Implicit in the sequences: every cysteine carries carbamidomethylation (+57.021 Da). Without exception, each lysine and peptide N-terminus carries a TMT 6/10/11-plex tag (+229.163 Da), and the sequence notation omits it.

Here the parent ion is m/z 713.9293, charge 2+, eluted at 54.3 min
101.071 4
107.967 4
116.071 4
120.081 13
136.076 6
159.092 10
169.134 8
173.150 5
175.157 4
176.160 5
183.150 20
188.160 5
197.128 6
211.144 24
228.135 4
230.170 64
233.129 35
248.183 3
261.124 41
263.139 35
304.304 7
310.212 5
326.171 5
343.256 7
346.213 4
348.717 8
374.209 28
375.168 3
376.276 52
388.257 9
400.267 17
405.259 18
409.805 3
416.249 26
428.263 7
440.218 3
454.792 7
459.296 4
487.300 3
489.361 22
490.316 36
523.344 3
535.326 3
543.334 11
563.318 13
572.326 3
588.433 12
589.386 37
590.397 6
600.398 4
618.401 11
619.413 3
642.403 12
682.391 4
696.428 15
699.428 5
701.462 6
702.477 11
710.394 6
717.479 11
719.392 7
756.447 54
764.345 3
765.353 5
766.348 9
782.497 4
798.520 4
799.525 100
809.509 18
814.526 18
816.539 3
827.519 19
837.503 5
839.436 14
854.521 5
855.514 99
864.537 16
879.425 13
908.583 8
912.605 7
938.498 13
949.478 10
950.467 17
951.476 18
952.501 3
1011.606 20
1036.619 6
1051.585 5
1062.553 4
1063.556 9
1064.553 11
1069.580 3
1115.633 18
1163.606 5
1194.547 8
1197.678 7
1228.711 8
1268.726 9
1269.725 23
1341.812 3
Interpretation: WFFEVLK (0.99)
Calculated mass: 1425.8426 Da | Observed mass: 1425.844 Da | Order not fixed by the main ion series: none
Identified fragments: imm(F) 120.081; imm(W) 159.092; tag ion 230.170; y1 376.276; a1 388.257; b1 416.249; y2 489.361; a2 535.326; b2 563.318; y3 588.433; a3 682.391; b3 710.394; y4 717.479; b4 839.436; y5 864.537; b5 938.498; y6 1011.606; b6 1051.585
Probably co-isolated: IAEVGGVPYLLPLVNK [z=3] - b3 543.334; y3 589.386; b4 642.403; b5 699.428; y4 702.477; b6 756.447; y5 799.525; b7 855.514; y6 912.605; b9 1115.633; b10 1228.711

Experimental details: The sample was prepared from Rattus norvegicus. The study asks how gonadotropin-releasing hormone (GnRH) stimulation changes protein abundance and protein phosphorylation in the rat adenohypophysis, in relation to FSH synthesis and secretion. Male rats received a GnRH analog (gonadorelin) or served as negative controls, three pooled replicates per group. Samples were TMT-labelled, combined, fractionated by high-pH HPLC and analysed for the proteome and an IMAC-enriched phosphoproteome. Conditions of this sample: material: adenohypophysis; multiplexed conditions: negative control and GnRH (gonadorelin) treated. Protein cleavage by trypsin. How were the spectra acquired? On Q Exactive HF, using HCD.